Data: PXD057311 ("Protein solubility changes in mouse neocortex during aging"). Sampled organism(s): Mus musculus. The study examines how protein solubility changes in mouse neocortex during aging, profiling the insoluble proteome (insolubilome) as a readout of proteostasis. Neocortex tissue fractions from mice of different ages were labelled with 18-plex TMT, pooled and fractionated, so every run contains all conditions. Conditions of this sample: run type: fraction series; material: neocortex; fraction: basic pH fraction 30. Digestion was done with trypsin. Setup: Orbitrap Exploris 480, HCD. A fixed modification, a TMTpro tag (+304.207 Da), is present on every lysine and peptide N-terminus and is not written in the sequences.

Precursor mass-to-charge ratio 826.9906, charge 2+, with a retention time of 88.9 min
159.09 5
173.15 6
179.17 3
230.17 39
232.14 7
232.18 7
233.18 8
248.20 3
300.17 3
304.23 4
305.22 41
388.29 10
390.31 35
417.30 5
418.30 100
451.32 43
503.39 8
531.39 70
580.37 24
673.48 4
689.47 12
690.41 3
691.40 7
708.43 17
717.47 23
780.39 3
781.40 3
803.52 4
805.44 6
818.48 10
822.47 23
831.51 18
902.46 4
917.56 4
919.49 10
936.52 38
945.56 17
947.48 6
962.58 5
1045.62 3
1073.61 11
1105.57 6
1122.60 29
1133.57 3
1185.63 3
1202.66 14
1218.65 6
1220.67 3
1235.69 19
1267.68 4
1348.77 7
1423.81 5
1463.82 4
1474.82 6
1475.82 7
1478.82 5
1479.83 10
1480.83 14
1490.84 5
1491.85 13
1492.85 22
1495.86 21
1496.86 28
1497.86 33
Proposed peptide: LLWNNQEK - secure, 99%
Chemical formula: C63[13C]14H123N15[15N]4O20; Theoretical neutral mass: 1651.9543 Da; Precursor mass error: +7.5 ppm; Bonds covered: 7 of 7; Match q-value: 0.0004; From protein: Neurofibromin (Nf1, Q04690); Residues: 1512-1519; Organism: Mus musculus; Precursor neutral mass: 1651.967 Da; Order not fixed by the main ion series: none
Peak identities: 451.32 -> y1, 580.37 -> y2, 708.43 -> y3, 822.47 -> y4, 936.52 -> y5, 1122.60 -> y6, 1235.69 -> y7, 418.30 -> b1, 531.39 -> b2, 717.47 -> b3, 831.51 -> b4, 945.56 -> b5, 1073.61 -> b6, 1202.66 -> b7, 690.41 -> y3-H2O, 691.40 -> y3-NH3, 805.44 -> y4-NH3, 919.49 -> y5-NH3, 1105.57 -> y6-NH3, 1218.65 -> y7-NH3, 1185.63 -> b7-NH3, 390.31 -> a1, 503.39 -> a2, 689.47 -> a3, 803.52 -> a4, 917.56 -> a5, 1045.62 -> a6, 818.48 -> precursor-NH3^2+, 300.17 -> internal LW, 159.09 -> Imm-W, 305.22 -> cleaved tag